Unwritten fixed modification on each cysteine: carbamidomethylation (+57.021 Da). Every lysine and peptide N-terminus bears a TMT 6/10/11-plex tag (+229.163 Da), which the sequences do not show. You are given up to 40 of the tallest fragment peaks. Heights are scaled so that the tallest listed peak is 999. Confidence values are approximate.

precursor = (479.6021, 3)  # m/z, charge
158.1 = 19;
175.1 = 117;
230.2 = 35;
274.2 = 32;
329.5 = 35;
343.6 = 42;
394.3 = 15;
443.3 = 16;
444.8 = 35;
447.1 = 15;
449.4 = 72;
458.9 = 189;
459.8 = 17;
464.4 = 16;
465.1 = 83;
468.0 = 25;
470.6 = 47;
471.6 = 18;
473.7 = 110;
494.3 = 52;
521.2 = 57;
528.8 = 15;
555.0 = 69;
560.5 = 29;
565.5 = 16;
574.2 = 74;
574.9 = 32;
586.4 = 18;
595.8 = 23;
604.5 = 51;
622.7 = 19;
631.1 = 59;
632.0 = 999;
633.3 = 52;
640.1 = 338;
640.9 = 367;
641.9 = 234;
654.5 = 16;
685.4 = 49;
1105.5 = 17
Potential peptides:
1) VKTEACDR | 99%
Modifications: only the fixed ones | Calculated mass: 1435.7859 Da | Explained intensity: 50% | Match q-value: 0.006 | Protein: GTP-binding protein 4 (GTPBP4, Q9BZE4) | Location: 331-338 | Taxon: Homo sapiens
Identified fragments:
mz,ion
175.1,y1
329.5,b1
458.9,b4++
473.7,parent-H2O+++
494.3,b5++
521.2,y4
555.0,y7++
574.2,b6++
632.0,b7++
633.3,y5-NH3

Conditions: Species: Homo sapiens. Experimental condition: fraction: 2. Proteolytic enzyme: trypsin. Measured on Orbitrap Fusion Lumos (CID). Expect fragment mass errors of up to 0.5 m/z.